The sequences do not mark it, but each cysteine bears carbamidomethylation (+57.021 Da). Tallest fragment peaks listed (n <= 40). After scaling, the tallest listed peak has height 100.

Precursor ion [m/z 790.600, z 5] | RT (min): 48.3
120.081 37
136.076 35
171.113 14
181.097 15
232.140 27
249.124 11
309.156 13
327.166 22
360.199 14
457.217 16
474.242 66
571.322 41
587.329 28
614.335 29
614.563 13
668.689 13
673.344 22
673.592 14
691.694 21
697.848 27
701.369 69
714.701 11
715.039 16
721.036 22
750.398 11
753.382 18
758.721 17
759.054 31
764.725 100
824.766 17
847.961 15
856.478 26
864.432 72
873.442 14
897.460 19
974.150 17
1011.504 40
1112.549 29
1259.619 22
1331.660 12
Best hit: ARRHQHSRLIIEVDEYSSNPTQAFTFYNINQGR via the M+1 peak - probable, 90%
PTMs: none; Elemental formula: C172H263N55O53; Theoretical neutral mass: 3946.9575 Da; Source protein: Metallophosphoesterase domain-containing protein 1 (MPPED1, O15442); Location: 35-67; Organism: Homo sapiens; Measured neutral mass: 3947.964 Da (M+1 peak); Order not fixed by the main ion series: A1-D14, S17-N19, P20-A23, G32-R33
Labelled peaks: 232.140: y2; 360.199: y3; 474.242: y4; 587.329: y5; 701.369: y6; 864.432: y7; 1011.504: y8; 1112.549: y9; 1259.619: y10; 856.478: b14(2+); 571.322: b14(3+); 614.335: b15(3+); 668.689: b16(3+); 764.725: b19(3+); 457.217: y4-17; 847.961: b14-17(2+); 249.124: internal-FT; 309.156: internal-PTQ-18; 327.166: internal-PTQ; 120.081: immonium F; 136.076: immonium Y

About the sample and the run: The origin of the sample is Homo sapiens. The data were collected using HCD fragmentation.